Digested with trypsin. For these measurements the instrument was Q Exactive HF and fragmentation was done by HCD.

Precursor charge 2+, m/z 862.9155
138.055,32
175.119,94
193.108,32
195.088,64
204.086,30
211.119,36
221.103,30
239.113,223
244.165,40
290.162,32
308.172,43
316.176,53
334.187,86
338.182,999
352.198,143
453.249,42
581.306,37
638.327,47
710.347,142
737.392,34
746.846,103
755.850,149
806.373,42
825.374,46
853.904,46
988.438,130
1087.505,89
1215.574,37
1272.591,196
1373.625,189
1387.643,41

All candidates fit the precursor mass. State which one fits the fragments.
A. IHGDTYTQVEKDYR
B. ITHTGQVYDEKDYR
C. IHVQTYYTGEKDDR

The answer is B, ITHTGQVYDEKDYR. b and y ions matched to peaks: 7 for A, 17 for B and 2 for C.

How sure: secure
Peak labels:
y2 338.18
int. TH 239.11
y10 1272.59
y11 1373.63
y12^2 755.85
b3 352.20
y5 710.35
y7 988.44
y12-H2O^2 746.85
y1 175.12
y8 1087.51
b3-H2O 334.19
b6 638.33
y6 825.37
prec-H2O^2 853.90
y13^2 806.37
b4 453.25
b12 1387.64
y9 1215.57
y4 581.31
int. TH-CO 211.12
b7 737.39
int. TH-H2O 221.10